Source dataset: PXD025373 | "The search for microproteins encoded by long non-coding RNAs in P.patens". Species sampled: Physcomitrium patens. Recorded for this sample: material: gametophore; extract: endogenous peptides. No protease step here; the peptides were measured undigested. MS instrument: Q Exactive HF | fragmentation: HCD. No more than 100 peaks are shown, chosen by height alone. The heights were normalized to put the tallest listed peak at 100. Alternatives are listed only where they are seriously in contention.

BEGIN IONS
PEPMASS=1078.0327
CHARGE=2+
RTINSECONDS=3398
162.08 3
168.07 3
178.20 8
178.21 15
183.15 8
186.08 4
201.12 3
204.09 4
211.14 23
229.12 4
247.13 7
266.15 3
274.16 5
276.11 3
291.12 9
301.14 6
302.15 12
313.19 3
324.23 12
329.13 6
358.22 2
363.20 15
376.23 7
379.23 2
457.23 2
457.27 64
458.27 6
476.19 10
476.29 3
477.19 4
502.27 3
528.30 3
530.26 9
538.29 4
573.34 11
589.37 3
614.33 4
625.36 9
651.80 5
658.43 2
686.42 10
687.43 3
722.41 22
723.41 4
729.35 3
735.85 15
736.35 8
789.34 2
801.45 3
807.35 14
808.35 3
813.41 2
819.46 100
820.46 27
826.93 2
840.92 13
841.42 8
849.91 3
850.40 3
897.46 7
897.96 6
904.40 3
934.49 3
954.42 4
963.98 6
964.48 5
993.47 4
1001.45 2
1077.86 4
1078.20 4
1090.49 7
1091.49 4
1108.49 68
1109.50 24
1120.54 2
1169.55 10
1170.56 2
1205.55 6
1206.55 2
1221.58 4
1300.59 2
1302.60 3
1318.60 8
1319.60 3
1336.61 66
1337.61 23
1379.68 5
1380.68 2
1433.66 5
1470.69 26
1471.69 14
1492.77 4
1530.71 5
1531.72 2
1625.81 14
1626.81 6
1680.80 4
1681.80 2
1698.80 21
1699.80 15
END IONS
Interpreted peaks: 183.15 is int PL-CO | 201.12 is a2+ | 211.14 is int PL | 229.12 is b2+ | 247.13 is y2+ | 266.15 is int PPA | 302.15 is int PGF | 313.19 is int PSK | 324.23 is int PLI | 363.20 is int PPPA | 379.23 is int PAPL | 457.27 is y4+ | 458.27 is y4+ iso1 | 476.29 is int PPAPL | 502.27 is a5+ | 528.30 is y5+ | 530.26 is b5+ | 573.34 is int PPPAPL | 589.37 is int PPAPLI | 614.33 is int PGFPSK | 625.36 is y6+ | 722.41 is y7+ | 723.41 is y7+ iso1 | 801.45 is y8-H2O+ | 813.41 is y15++ | 819.46 is y8+ | 820.46 is y8+ iso1 | 849.91 is b16++ | 850.40 is b16++ iso1 | 934.49 is y9+ | 963.98 is y18++ | 964.48 is y18++ iso1 | 1120.54 is b10+ | 1221.58 is b11+ | 1318.60 is b12-H2O+ | 1319.60 is b12-H2O+ iso1 | 1336.61 is b12+ | 1337.61 is b12+ iso1 | 1433.66 is b13+ | 1530.71 is b14+ | 1531.72 is b14+ iso1 | 1625.81 is y15+ | 1626.81 is y15+ iso1 | 1680.80 is b16-H2O+ | 1681.80 is b16-H2O+ iso1 | 1698.80 is b16+ | 1699.80 is b16+ iso1
Plausible peptides:
1) VEPGFPSKDYTDPPPAPLID - 99%
Mods: none
Chemical formula: C100H147N21O32
Precursor mass error: -0.6 ppm
Cleavages seen: 10 of 19
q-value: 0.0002
Observed mass: 2154.051 Da